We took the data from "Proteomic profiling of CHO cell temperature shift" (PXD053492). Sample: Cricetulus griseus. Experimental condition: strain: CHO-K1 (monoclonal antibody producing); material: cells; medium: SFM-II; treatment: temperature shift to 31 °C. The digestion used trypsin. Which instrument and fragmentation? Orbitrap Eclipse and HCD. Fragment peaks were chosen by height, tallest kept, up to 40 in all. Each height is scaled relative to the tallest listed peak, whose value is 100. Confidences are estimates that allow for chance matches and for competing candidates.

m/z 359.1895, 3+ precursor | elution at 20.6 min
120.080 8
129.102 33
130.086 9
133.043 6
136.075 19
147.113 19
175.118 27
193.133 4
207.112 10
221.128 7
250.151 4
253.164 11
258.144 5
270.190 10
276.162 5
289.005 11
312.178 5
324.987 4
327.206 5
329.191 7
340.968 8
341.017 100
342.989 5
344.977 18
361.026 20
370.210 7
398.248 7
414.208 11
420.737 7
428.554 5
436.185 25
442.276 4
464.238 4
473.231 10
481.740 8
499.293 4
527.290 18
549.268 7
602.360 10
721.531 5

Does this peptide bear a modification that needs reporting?
Yes, as follows: carbamidomethylation on C6.

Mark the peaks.
129.10 (y1-H2O), 436.19 (y3), 147.11 (y1), 527.29 (b4), 253.16 (b2-NH3), 414.21 (internal RQE), 270.19 (b2), 473.23 (y7-NH3++), 130.09 (y1-NH3), 481.74 (y7++), 398.25 (b3), 549.27 (y4), 133.04 (immonium C(cam)), 258.14 (y2-H2O), 312.18 (b5-NH3++), 499.29 (a4)

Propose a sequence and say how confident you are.
LRQELC(+57.02)EK, probability 99%

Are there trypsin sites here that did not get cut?
Missed sites: 1, after R2.

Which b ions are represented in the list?
b2, b3 and b4.